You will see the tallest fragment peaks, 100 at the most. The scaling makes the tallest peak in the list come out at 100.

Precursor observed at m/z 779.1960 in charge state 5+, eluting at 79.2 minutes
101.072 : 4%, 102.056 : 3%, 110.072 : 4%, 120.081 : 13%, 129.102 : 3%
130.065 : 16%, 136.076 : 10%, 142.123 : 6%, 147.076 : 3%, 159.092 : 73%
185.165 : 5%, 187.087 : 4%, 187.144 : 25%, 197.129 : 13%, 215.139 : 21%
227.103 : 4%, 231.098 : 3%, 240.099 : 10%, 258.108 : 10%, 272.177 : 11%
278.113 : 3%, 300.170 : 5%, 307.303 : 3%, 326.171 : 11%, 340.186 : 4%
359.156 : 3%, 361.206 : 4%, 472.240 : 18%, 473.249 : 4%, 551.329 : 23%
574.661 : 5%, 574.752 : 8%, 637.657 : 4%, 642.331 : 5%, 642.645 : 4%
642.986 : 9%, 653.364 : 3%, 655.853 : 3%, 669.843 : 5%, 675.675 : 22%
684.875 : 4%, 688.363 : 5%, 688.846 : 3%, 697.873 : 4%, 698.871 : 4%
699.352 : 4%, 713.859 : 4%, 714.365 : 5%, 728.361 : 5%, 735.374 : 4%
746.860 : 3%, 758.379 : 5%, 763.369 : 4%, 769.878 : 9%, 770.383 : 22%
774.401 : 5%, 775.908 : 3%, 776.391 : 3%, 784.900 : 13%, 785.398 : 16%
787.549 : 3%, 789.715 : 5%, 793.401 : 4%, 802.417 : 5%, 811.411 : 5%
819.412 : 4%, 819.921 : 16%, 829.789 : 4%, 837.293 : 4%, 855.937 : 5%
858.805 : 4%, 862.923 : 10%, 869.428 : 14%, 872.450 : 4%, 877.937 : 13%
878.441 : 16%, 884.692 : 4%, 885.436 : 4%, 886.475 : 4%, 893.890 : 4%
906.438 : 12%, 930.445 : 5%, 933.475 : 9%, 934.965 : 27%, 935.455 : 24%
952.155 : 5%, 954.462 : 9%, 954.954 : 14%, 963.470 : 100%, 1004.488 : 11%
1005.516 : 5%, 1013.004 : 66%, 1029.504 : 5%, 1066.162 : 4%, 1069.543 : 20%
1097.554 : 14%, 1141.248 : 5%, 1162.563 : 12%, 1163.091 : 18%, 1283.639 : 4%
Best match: LTEQPELANKVDMVWIVGGSSVYKEAMN[Deamidated]HPGHLKL
How sure: good, 90%
Modifications: deamidation on N28 | Formula: C174H275N45O52S2 | Calculated mass: 3890.9699 Da | Bonds covered: 16 of 34 | Protein's organism: Homo sapiens | Neutral mass: 3890.944 Da | Order not shown by the fragments: L1-T2, E3-Q4, P5-L7, A8-D12, K24-H32, L33-L35
Identified fragments: [(110.072, "imm H"), (136.076, "imm Y"), (159.092, "imm W"), (187.144, "y3++"), (197.129, "b2-H2O"), (215.139, "b2"), (227.103, "int PE"), (231.098, "int TE"), (258.108, "int EQ"), (272.177, "int WI-CO"), (300.170, "int WI"), (326.171, "b3-H2O"), (340.186, "int PEL"), (359.156, "int TEQ"), (472.240, "b4"), (642.645, "y18+++"), (669.843, "b12++"), (675.675, "y19+++"), (688.363, "y12++"), (735.374, "b13++"), (769.878, "y13++"), (775.908, "b14-H2O++"), (776.391, "b14-NH3++"), (784.900, "b14++"), (785.398, "b14++ isotope"), (793.401, "b7-H2O"), (811.411, "b7"), (819.412, "y14++"), (862.923, "y15++"), (869.428, "b15-NH3++"), (877.937, "b15++"), (878.441, "b15++ isotope"), (906.438, "y16++"), (934.965, "y17++"), (954.462, "y18-H2O++"), (954.954, "y18-NH3++"), (963.470, "y18++"), (1004.488, "y19-NH3++"), (1013.004, "y19++"), (1069.543, "y20++")]

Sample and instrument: Organism of origin: Homo sapiens. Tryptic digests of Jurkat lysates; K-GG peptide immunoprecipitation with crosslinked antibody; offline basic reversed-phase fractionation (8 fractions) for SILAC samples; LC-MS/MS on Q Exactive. The sample: strain: Jurkat; extract: K-GG peptide immunoprecipitation; method: SILAC triple labelling (light/medium/heavy), basic reversed-phase fractionation; fraction: basic reversed-phase fraction 3. The experiment used HCD for fragmentation.